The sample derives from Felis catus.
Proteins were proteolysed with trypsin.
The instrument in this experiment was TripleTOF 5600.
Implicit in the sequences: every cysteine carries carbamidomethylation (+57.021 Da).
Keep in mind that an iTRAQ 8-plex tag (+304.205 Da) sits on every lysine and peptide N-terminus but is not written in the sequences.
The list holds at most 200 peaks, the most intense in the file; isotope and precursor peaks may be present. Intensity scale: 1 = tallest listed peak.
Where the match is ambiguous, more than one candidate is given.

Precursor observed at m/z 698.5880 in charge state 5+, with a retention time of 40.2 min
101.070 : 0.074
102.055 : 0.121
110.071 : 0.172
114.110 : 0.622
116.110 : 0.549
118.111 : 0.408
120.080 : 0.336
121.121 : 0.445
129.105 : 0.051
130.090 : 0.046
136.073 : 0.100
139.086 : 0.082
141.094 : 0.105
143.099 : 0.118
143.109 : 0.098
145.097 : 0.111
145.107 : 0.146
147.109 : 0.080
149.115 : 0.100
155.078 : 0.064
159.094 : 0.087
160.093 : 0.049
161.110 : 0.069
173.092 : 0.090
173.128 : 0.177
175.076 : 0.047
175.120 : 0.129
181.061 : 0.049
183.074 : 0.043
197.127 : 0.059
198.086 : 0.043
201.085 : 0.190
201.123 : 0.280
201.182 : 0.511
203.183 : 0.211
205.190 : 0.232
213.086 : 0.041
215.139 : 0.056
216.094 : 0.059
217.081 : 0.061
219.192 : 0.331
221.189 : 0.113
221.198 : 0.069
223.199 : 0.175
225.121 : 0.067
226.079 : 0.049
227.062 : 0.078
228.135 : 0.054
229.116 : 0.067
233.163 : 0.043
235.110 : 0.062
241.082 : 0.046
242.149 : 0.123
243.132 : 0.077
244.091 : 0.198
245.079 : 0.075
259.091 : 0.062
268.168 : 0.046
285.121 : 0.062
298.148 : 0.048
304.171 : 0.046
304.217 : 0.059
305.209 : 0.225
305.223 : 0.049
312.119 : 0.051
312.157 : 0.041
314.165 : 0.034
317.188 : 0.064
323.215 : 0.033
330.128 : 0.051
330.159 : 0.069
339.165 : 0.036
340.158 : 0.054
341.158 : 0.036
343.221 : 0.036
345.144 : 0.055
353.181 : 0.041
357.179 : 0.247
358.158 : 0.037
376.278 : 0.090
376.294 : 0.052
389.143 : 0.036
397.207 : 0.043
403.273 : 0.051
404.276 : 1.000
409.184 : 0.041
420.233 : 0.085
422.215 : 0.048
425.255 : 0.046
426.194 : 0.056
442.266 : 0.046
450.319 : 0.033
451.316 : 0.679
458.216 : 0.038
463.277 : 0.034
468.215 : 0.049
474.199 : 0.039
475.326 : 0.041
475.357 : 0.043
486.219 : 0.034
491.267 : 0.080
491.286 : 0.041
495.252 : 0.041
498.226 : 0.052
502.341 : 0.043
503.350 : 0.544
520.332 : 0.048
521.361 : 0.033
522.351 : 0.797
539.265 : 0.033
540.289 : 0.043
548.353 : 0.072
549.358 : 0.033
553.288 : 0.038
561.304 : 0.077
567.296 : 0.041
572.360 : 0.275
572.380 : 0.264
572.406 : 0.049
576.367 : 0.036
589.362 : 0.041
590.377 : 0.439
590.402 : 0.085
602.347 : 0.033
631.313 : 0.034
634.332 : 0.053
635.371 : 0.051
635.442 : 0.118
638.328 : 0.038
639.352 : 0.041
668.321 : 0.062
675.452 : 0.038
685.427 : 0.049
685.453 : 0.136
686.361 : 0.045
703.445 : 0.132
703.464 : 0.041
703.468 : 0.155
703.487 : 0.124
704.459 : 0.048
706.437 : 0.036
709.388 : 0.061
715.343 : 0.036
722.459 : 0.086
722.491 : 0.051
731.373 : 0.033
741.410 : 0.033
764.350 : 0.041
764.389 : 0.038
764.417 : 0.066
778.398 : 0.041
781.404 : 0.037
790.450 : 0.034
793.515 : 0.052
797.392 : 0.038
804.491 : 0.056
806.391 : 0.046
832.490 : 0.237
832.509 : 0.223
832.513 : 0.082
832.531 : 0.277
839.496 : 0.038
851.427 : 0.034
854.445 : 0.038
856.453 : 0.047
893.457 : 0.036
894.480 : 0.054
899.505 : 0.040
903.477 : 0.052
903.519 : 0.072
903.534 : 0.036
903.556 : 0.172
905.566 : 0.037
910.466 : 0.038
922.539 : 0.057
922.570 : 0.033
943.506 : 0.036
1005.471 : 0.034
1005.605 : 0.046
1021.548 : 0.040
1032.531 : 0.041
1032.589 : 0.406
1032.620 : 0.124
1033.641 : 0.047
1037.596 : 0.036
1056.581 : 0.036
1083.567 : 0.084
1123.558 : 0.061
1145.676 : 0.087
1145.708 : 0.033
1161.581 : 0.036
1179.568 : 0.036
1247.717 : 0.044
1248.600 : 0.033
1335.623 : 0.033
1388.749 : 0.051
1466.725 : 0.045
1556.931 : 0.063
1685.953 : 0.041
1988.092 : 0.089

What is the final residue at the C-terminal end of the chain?
K, lysine.

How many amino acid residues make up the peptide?
Peptide length = 24 residues.

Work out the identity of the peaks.
- y1 +K, 451.316
- y2 +A, 522.351
- y3 +L, 635.442
- y4 +S, 722.459
- y5 +A, 793.515
- y6 +E, 922.539
- y7 +D, 1037.596
- y9 +SK, 1556.931
- y10 +E, 1685.953
- y13 +SSQ, 1988.092
- b1 +V, 404.276
- b2 +V, 503.350
- b3 +S, 590.377
- b4 +L, 703.468
- b5 +E, 832.509
- b6 +A, 903.556
- b7 +E, 1032.589
- b8 +L, 1145.676
- b10 +QD, 1388.749
- y4-H2O, 704.459
- b3-H2O, 572.380
- b4-H2O, 685.453
- a1, 376.294
- a2, 475.357
- int(EAE-H2O), 312.119
- int(EAE), 330.128
- int(SQE), 345.144
- int(LQD), 357.179
- int(ELQD), 486.219
- int(SKD), 635.371
- imm. Q, 101.070
- imm. E, 102.055
- tag reporter, 114.110
- tag reporter, 116.110
- tag reporter, 118.111
- tag reporter, 121.121

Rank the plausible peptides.
  VVSLEAELQDISSQESKDEASLAK (secure, 99%)

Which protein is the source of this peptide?
Myosin XVIIIA (MYO18A, A0ABI8AK07), residues 1472 to 1495.